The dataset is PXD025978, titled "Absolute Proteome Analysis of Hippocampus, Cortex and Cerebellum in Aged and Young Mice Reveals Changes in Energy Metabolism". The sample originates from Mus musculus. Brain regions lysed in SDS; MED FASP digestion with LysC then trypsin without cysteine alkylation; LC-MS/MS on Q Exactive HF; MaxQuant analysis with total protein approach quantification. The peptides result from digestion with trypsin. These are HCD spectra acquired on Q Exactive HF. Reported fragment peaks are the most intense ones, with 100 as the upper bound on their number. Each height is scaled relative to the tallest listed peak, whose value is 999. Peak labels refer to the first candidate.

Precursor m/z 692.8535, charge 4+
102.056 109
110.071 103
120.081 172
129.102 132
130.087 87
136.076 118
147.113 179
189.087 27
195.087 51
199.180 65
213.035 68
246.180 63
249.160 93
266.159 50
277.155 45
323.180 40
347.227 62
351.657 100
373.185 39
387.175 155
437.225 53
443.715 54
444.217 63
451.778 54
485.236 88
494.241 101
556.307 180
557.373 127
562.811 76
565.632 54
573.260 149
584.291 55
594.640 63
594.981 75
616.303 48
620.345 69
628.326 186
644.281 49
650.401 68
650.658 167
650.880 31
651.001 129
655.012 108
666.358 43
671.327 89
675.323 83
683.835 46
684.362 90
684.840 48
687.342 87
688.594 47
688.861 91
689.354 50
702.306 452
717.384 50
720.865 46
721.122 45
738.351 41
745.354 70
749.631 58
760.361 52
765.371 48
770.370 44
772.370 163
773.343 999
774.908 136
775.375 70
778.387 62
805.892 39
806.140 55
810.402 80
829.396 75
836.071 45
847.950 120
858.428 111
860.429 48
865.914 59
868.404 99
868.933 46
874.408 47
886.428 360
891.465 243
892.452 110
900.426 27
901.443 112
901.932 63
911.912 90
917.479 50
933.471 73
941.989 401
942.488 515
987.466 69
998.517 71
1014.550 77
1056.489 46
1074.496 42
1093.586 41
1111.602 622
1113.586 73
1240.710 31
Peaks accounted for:
  147.11 y1
  246.18 y2
  347.23 y3
  557.37 y5
  917.48 y9
  1014.55 y10
  1111.60 y11
  556.31 y11^2
  620.35 y12^2
  717.38 y14^2
  847.95 y16^2
  565.63 y16^3
  891.47 y17^2
  594.64 y17^3
  941.99 y18^2
  628.33 y18^3
  998.52 y19^2
  373.19 b3
  444.22 b4
  573.26 b5
  702.31 b6
  351.66 b6^2
  773.34 b7
  387.18 b7^2
  886.43 b8
  443.72 b8^2
  987.47 b9
  494.24 b9^2
  1074.50 b10
  829.40 b15^2
  770.37 b22^3
  129.10 y1-H2O
  130.09 y1-NH3
  1093.59 y11-H2O
  933.47 y18-NH3^2
  868.40 b8-H2O
  485.24 b9-H2O^2
  1056.49 b10-H2O
  868.93 b16-H2O^2
  858.43 a8
  688.59 prec-NH3^4
  189.09 int. TS
  195.09 int. GH
  266.16 int. HK
  323.18 int. GHK
  437.23 int. NGHK
  102.06 Imm-E
  110.07 Imm-H
  120.08 Imm-F
  942.49 y18^2 iso1
Suggested sequence: RSEAEEAITSFNGHKPPGSSEPITVK - 0.99
Modifications: none
Elemental formula: C119H190N34O42
Calculated mass: 2767.3777 Da
Error: +2.6 ppm
Intensity explained: 67%
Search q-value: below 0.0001
Protein's organism: Mus musculus
Residues whose order the peaks leave open: R1-E3, F11-N12, G13-H14, G18-E21